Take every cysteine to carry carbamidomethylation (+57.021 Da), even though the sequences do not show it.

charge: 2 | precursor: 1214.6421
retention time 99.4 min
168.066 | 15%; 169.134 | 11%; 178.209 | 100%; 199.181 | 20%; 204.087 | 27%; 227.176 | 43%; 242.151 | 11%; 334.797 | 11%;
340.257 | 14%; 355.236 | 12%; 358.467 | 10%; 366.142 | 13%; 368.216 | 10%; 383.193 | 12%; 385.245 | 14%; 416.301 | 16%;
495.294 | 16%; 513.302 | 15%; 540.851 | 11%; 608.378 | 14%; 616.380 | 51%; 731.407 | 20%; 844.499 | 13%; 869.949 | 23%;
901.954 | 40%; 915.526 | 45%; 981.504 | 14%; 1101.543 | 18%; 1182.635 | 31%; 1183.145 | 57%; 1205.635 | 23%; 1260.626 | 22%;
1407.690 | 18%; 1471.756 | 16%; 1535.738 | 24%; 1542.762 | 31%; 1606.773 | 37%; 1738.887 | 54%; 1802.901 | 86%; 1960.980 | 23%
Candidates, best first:
1. ILLQGTPVAQM(ox)TEDAIDAERLK (firm, 99%)
Mods: oxidation on M11
Chemical formula: C104H178N28O36S
Monoisotopic mass: 2427.2679 Da
Matched intensity: 55%
Bonds covered: 13 of 21
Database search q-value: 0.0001
Order not fixed by the main ion series: G5-T6, P7-V8, T12-D14, A18-E19, R20-K22
Marked peaks: a2+ = 199.181, b2+ = 227.176, internal LQ = 242.151, b3+ = 340.257, internal LLQ = 355.236, y3+ = 416.301, b6-H2O+ = 608.378, y5+ = 616.380, y6+ = 731.407, y7+ = 844.499, y16-CH4SO++ = 869.949, y16++ = 901.954, y8+ = 915.526, y20++ = 1101.543, parent-H2O++ = 1205.635, y11+ = 1260.626, y12+ = 1407.690, y13+ = 1535.738, y14+ = 1606.773, y16+ = 1802.901, y18+ = 1960.980

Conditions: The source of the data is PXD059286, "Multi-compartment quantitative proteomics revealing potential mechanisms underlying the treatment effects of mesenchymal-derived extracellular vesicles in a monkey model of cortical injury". Species sampled: Macaca mulatta. Conditions of this sample: material: depleted plasma; health: cortical injury of primary motor cortex; time: 14 days after injury (before second infusion). Digestion of the proteins employed trypsin. Acquisition details: instrument Orbitrap Fusion Lumos, fragmentation HCD.